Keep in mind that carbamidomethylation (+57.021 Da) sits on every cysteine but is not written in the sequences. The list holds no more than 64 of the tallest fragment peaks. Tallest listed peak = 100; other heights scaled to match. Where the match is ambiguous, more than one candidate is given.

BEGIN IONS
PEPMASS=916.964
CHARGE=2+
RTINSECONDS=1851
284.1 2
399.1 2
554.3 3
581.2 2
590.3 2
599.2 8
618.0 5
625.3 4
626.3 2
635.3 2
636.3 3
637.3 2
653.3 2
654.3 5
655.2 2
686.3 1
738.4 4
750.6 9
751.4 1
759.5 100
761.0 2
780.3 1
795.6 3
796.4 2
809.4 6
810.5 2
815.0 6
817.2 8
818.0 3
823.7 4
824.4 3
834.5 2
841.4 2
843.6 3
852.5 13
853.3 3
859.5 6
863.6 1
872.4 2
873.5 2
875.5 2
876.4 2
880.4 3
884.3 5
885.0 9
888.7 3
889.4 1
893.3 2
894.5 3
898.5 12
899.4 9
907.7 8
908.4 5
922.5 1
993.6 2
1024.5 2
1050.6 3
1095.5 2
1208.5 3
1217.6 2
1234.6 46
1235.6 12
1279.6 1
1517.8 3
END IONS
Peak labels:
  554.3 y5
  625.3 y6
  738.4 y7
  809.4 y8
  1050.6 y11
  1234.6 y13
  618.0 y13^2
  1517.8 y16
  759.5 y16^2
  859.5 y18^2
  599.2 b6
  1095.5 b12
  1208.5 b13
  1279.6 b14
  750.6 y16-H2O^2
  815.0 y17-H2O^2
  581.2 b6-H2O
  893.3 b10-H2O
  907.7 precursor-H2O^2
  626.3 y6+i
  810.5 y8+i
  1235.6 y13+i
Top candidate: DAEPGEPSGALALANGHVK
Conf.: secure
Intensity explained: 63%

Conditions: Fragment spectra were generated by CID and measured on Orbitrap Fusion ETD. Fragments were measured at unit resolution, so match them within 0.5 m/z. Origin: chemical peptide synthesis.